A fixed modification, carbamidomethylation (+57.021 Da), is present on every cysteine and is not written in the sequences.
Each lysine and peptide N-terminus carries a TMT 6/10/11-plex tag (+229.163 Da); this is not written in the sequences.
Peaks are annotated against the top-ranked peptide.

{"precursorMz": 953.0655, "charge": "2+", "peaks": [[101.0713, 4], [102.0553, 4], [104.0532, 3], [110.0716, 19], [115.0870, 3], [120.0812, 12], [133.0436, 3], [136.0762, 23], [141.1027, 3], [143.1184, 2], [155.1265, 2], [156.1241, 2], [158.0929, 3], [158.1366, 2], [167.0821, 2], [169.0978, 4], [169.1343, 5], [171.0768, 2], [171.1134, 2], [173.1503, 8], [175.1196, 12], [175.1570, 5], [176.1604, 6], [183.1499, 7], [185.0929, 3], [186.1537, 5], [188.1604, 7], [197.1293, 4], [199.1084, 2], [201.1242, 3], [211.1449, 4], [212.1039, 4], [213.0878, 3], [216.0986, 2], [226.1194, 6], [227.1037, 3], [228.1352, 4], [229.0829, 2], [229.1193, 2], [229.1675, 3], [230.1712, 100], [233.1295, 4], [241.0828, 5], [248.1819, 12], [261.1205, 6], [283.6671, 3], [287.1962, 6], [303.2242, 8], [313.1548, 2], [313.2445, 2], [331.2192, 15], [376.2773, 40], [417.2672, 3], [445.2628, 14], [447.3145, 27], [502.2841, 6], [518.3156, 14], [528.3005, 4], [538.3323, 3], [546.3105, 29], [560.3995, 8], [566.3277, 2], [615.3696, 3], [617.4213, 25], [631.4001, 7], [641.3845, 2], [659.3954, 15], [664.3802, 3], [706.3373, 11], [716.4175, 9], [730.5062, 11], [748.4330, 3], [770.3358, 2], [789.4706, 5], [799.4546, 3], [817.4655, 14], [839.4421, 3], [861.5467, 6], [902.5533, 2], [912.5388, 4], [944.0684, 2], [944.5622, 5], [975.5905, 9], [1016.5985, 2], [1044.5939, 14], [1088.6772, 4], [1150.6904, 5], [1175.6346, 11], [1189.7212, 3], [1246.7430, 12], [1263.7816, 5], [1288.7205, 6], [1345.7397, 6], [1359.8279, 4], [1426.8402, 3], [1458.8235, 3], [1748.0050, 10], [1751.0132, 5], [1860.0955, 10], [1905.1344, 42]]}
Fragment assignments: 376.2773 (y1) | 447.3145 (y2) | 560.3995 (y3) | 617.4213 (y4) | 730.5062 (y5) | 861.5467 (y6) | 975.5905 (y7) | 1088.6772 (y8) | 1189.7212 (y9) | 1246.7430 (y10) | 1359.8279 (y11) | 331.2192 (b1) | 445.2628 (b2) | 546.3105 (b3) | 659.3954 (b4) | 716.4175 (b5) | 817.4655 (b6) | 1044.5939 (b8) | 1175.6346 (b9) | 1288.7205 (b10) | 1345.7397 (b11) | 1458.8235 (b12) | 528.3005 (b3-18) | 641.3845 (b4-18) | 799.4546 (b6-18) | 912.5388 (b7-18) | 303.2242 (a1) | 417.2672 (a2) | 518.3156 (a3) | 631.4001 (a4) | 789.4706 (a6) | 1016.5985 (a8) | 944.0684 (parent-18^2) | 944.5622 (parent-17^2) | 1905.1344 (parent) | 143.1184 (int. IG-28) | 171.1134 (int. IG) | 216.0986 (int. NT) | 228.1352 (int. LN) | 104.0532 (Imm-M) | 230.1712 (tag ion)
Putative peptide: TNTIGTLNMLGLAK
Estimated confidence: 0.99
Monoisotopic mass: 1904.1171 Da
Mass error: -0.3 ppm
Intensity explained: 63%
Source protein: UDP-glucuronic acid decarboxylase 1 (UXS1, Q8NBZ7)
Protein positions: 178-191
Species: Homo sapiens
Residues whose order the peaks leave open: none

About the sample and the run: The biological source of the sample is Homo sapiens. Sample conditions: strain: iPSC line with NKX2-1 GFP and SFTPC tdTomato reporters; material: iPSC-derived alveolar epithelial type 2 cells; genotype: doxycycline-inducible KRAS G12D in AAVS1; extract: whole proteome; tmt mix: doxycycline vs vehicle. For digestion, trypsin was used. Run on Q Exactive HF-X. Fragment m/z values are singly charged equivalents where a charge could be assigned, and as recorded otherwise.